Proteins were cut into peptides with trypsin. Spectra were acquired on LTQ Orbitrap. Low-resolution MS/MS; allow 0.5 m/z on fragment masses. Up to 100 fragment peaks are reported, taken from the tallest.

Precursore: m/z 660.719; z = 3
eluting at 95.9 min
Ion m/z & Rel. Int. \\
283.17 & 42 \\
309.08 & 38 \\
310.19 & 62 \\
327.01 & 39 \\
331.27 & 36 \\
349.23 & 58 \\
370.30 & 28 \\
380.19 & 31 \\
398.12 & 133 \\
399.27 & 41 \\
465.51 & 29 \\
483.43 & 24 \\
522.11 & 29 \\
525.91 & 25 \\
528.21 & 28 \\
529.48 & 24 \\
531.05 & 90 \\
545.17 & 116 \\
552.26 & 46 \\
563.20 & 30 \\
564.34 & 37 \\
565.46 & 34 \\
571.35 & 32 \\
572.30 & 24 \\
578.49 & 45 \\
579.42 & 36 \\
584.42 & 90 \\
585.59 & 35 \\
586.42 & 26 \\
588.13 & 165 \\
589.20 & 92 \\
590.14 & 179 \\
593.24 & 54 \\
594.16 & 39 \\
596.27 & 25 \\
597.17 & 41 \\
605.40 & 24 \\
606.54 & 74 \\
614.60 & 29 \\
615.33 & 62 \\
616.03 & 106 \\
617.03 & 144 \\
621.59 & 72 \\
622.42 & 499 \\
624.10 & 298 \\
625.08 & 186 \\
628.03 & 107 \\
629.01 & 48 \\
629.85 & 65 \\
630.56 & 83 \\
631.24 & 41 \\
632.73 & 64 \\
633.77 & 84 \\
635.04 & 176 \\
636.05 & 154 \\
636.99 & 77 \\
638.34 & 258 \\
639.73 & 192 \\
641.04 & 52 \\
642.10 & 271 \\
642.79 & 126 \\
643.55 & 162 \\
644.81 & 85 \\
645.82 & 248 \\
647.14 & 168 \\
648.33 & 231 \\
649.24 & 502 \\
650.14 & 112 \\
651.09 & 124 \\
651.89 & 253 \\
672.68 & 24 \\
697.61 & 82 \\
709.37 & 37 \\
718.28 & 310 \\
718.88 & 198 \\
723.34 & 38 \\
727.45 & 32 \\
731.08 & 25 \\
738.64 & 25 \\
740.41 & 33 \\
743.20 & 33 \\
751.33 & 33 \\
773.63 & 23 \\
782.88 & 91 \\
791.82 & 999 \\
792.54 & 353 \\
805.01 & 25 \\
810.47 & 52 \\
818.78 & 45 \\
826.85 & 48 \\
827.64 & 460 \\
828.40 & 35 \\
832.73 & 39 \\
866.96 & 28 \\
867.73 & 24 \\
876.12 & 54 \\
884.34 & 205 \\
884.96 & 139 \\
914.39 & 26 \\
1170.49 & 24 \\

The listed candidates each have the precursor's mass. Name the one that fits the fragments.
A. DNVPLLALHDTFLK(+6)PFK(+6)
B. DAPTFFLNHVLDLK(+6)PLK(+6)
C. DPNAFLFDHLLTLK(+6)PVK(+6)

The answer is DPNAFLFDHLLTLK(+6)PVK(+6), option C. Matched b and y ions by option: 11 for A, 6 for B and 20 for C.

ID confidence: confident, 99%
Identified fragments:
483.43 → y4
697.61 → y6
810.47 → y7
531.05 → y9²⁺
718.28 → y12²⁺
791.82 → y13²⁺
827.64 → y14²⁺
884.34 → y15²⁺
590.14 → y15³⁺
622.42 → y16³⁺
327.01 → b3
398.12 → b4
545.17 → b5
1170.49 → b10
642.79 → b11²⁺
380.19 → b4-H2O
399.27 → b4 iso1